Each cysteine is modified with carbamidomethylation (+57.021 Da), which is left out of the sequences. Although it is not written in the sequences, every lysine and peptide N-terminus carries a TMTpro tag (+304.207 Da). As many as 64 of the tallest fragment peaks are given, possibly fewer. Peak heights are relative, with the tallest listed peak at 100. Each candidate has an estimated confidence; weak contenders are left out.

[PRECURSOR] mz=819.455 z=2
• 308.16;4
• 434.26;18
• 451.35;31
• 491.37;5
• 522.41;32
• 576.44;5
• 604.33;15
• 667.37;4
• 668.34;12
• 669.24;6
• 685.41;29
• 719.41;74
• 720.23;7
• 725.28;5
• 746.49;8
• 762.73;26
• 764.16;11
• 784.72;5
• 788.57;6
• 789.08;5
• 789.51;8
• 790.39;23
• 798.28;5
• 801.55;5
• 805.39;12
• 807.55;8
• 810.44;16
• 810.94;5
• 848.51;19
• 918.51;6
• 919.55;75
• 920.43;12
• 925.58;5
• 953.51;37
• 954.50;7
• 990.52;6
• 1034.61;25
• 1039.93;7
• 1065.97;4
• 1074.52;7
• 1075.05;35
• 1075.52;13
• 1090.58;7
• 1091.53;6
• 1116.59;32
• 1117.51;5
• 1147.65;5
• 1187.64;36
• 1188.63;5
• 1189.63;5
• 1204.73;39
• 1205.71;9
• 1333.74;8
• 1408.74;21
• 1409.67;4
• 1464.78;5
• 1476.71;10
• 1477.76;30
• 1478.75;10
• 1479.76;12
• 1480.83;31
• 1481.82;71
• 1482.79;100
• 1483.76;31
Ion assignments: 434.26 = b1, 451.35 = y1, 491.37 = b2, 522.41 = y2, 576.44 = a3, 604.33 = b3, 667.37 = y3-H2O, 668.34 = y3-NH3, 669.24 = y3-NH3 isotope, 685.41 = y3, 719.41 = b4, 720.23 = b4 isotope, 790.39 = b5, 810.44 = precursor-H2O++, 848.51 = y4, 919.55 = y5, 920.43 = y5 isotope, 925.58 = a6, 953.51 = b6, 954.50 = b6 isotope, 1034.61 = y6, 1116.59 = b7, 1117.51 = b7 isotope, 1147.65 = y7, 1187.64 = b8, 1188.63 = b8 isotope, 1204.73 = y8, 1205.71 = y8 isotope
ID: EGLDAYYAK (confidence 99%)
Formula: C63[13C]14H118N12[15N]4O22
Explained intensity: 52%
Organism: Streptomyces formicae
Order taken from the database: none

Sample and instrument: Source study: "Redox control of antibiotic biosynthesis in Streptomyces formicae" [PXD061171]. Species: Streptomyces formicae. Conditions of this sample: material: whole-cell biomass; medium: SFM agar; time: 5 days growth. The protease used was trypsin. The mass spectrometer used was Orbitrap Eclipse, with CID as the fragmentation method. Fragment tolerance: 0.5 m/z.